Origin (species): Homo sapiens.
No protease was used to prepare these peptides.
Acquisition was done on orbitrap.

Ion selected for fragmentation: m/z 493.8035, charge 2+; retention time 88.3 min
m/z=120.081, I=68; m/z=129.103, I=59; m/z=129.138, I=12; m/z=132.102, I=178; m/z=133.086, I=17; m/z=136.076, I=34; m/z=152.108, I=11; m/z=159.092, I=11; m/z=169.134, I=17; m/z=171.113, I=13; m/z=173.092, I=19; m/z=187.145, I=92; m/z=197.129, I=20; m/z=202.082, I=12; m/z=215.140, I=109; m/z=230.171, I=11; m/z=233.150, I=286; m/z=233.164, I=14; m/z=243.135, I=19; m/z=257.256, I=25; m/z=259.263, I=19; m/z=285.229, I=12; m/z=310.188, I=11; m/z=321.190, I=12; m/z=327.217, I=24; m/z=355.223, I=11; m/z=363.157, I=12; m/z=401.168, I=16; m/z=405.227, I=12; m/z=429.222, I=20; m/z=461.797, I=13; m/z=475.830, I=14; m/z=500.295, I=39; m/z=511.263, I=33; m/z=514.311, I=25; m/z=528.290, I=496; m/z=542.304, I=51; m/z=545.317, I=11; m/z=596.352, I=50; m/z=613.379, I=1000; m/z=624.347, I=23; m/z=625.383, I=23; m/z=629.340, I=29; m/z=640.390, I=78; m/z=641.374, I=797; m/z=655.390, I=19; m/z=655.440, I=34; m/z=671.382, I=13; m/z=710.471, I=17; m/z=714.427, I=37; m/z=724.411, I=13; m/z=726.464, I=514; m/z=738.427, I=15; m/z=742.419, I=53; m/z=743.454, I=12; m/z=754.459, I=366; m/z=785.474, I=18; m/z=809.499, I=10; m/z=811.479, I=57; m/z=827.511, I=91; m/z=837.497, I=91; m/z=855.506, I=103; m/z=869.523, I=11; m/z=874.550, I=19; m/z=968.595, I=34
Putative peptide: VARSNILTL (confidence 0.98)
PTMs: none; Formula: C43H79N13O13; Error: +0.4 ppm; Share of listed intensity explained: 79%; Bonds covered: 6 of 8; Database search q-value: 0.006; Organism: Homo sapiens
Matched peaks:
132.102 y1
233.150 y2
171.113 b2
327.217 b3
528.290 b5
641.374 b6
321.190 b6^2
754.459 b7
855.506 b8
215.140 y2-H2O
869.523 y8-H2O
310.188 b3-NH3
511.263 b5-NH3
624.347 b6-NH3
837.497 b8-H2O
500.295 a5
613.379 a6
726.464 a7
827.511 a8
202.082 internal SN
429.222 internal ARSN